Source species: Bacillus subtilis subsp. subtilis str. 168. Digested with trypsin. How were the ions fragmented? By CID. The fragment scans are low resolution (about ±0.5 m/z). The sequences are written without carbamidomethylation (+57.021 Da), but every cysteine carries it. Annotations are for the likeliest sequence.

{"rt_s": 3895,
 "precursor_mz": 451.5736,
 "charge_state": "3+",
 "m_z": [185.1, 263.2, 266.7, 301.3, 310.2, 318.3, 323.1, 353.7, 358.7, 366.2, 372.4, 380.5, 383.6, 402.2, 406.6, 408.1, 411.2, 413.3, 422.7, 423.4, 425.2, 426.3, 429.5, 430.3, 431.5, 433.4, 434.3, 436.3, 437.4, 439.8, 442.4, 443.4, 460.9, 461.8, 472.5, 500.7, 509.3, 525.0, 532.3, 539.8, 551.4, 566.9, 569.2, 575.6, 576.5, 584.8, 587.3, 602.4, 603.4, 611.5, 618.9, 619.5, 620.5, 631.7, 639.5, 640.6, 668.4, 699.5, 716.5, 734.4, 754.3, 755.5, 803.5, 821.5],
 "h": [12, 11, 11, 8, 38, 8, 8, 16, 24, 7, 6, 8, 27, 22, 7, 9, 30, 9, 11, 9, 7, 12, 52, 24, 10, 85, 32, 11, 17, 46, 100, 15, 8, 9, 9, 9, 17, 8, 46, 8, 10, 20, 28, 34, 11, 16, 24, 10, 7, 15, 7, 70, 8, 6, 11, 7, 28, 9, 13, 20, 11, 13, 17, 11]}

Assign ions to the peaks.
y2 +K(+43.01)K = 318.3, y3 +D = 433.4, y4 +V = 532.3, y4 2+ = 266.7, y5 +S = 619.5, y5 2+ = 310.2, y10 2+ = 584.8, b2 +IA = 185.1, b4 +EV = 413.3, b6 +SS = 587.3, b7 +F = 734.4, b8 2+ +S = 411.2, b9 2+ +V = 460.9, y3 isotope = 434.3

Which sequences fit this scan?
IAEVSSFSVDK(+43.01)K, very likely

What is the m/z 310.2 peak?
At m/z 310.2 the ion is y5 2+, which denotes the last 5 residues (SVDKK), charge 2+.

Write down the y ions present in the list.
y2, y3, y4, y5 and y10.